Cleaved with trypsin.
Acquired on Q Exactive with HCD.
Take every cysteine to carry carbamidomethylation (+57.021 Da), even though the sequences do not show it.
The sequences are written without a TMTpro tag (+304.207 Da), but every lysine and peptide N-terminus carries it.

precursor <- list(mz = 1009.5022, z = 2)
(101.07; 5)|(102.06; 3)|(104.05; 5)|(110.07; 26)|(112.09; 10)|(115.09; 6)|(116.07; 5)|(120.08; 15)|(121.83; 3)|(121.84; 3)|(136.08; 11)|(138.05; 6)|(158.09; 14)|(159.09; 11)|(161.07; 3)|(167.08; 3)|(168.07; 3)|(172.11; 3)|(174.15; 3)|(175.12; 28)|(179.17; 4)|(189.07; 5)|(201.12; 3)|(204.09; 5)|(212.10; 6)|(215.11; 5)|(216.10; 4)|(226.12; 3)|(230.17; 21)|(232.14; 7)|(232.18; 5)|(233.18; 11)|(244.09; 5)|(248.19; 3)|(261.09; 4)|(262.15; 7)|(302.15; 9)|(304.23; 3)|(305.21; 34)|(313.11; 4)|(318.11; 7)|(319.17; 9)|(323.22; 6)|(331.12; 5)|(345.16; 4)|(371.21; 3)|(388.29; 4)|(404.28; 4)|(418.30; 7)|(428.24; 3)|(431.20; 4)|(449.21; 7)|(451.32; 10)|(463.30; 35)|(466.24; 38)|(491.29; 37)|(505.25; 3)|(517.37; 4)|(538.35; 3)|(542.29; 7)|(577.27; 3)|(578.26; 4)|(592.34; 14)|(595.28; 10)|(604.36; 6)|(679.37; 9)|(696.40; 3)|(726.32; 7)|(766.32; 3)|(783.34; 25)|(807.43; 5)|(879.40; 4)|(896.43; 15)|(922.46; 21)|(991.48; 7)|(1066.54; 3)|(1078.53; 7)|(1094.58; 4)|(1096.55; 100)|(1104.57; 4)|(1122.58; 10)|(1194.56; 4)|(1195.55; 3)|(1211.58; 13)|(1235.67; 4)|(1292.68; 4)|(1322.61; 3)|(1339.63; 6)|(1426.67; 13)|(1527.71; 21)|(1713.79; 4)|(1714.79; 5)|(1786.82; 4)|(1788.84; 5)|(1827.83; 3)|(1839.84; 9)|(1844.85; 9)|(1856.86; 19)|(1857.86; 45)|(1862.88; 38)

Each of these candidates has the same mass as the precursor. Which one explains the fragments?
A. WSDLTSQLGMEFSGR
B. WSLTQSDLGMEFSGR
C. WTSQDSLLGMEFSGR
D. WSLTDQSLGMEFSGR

It's C: WTSQDSLLGMEFSGR. Matched b and y ion counts: 13 for A, 13 for B, 21 for C and 13 for D.

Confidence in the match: almost certain
Interpreted peaks:
  175.12 y_1
  232.14 y_2
  319.17 y_3
  466.24 y_4
  595.28 y_5
  726.32 y_6
  783.34 y_7
  896.43 y_8
  1096.55 y_10
  1211.58 y_11
  1339.63 y_12
  1426.67 y_13
  1527.71 y_14
  491.29 b_1
  592.34 b_2
  679.37 b_3
  807.43 b_4
  922.46 b_5
  1122.58 b_7
  1235.67 b_8
  1292.68 b_9
  158.09 y_1-17
  215.11 y_2-17
  302.15 y_3-17
  449.21 y_4-17
  577.27 y_5-18
  578.26 y_5-17
  766.32 y_7-17
  879.40 y_8-17
  1078.53 y_10-18
  1322.61 y_12-17
  991.48 b_6-18
  1104.57 b_7-18
  463.30 a_1
  1094.58 a_7
  161.07 internal-GM-28
  189.07 internal-GM
  201.12 internal-SL
  216.10 internal-SQ
  244.09 internal-QD
  261.09 internal-ME
  313.11 internal-SQD-18
  318.11 internal-GME
  331.12 internal-SQD
  431.20 internal-LGME
  101.07 imm Q
  102.06 imm E
  104.05 imm M
  112.09 imm R-17
  120.08 imm F
  159.09 imm W
  305.21 intact tag